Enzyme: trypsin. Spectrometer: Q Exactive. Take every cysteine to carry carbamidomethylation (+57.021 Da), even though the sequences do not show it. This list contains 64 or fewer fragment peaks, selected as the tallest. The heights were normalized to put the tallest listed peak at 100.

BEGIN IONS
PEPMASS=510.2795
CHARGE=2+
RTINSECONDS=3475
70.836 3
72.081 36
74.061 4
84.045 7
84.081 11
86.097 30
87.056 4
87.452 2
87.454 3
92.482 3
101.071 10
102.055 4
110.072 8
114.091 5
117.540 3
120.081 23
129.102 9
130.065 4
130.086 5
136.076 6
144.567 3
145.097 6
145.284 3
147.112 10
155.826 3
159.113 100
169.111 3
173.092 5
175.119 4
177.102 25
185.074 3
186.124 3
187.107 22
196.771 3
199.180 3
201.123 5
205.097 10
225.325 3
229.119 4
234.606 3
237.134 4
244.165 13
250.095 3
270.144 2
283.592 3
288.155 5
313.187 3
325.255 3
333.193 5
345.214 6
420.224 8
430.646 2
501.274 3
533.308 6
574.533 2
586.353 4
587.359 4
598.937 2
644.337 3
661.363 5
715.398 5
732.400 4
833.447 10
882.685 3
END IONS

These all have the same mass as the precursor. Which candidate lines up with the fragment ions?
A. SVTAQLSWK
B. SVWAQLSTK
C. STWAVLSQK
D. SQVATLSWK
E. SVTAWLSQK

Answer: A
The b and y ion matches total 9 for A, 3 for B, 1 for C, 4 for D and 6 for E.

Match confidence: 0.99
Peaks accounted for: a2 159.113; immonium V 72.081; immonium L/I 86.097; b2 187.107; immonium K-NH3 84.081; y1 147.112; y7 833.447; immonium Q 101.071; y1-H2O 129.102; y3 420.224; immonium Q-NH3 84.045; y4 533.308; int TA-CO 145.097; b3 288.155; y2 333.193; int TA 173.092; y5 661.363; y1-NH3 130.086; int VT 201.123; y6 732.400; immonium T 74.061; y5-NH3 644.337; int AQL 313.187; precursor-H2O^2+ 501.274; b3-H2O 270.144